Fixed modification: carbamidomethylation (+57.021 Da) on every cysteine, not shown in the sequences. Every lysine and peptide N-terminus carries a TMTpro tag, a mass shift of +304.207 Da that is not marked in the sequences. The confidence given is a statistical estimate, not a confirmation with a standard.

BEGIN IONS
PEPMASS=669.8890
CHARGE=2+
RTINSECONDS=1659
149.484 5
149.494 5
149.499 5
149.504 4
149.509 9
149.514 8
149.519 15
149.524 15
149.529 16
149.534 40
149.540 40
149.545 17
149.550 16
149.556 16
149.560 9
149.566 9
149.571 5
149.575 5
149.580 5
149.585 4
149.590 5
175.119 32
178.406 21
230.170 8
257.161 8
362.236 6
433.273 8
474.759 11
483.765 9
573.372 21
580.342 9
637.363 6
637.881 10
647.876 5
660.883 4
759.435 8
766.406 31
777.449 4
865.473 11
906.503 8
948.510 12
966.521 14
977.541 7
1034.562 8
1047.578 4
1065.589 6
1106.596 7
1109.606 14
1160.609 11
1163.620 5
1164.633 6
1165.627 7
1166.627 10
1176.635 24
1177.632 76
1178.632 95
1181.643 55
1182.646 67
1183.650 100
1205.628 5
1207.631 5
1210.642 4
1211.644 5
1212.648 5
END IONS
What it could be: {"GAFGEVTVVR": "99%"}
Elemental formula: C54[13C]7H100N14[15N]2O17
Calculated monoisotopic mass: 1337.7628 Da
Matched intensity: 19%
Peak assignments: 175.119: y1, 573.372: y5, 759.435: y7, 906.503: y8, 977.541: y9, 362.236: b1, 433.273: b2, 580.342: b3, 637.363: b4, 766.406: b5, 865.473: b6, 966.521: b7, 1065.589: b8, 257.161: y2-NH3, 948.510: b7-H2O, 1047.578: b8-H2O, 660.883: p-H2O²⁺

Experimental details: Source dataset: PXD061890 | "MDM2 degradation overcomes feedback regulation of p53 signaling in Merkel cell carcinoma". This sample is of Homo sapiens origin. The digesting enzyme was trypsin. Setup: Orbitrap Fusion Lumos, HCD.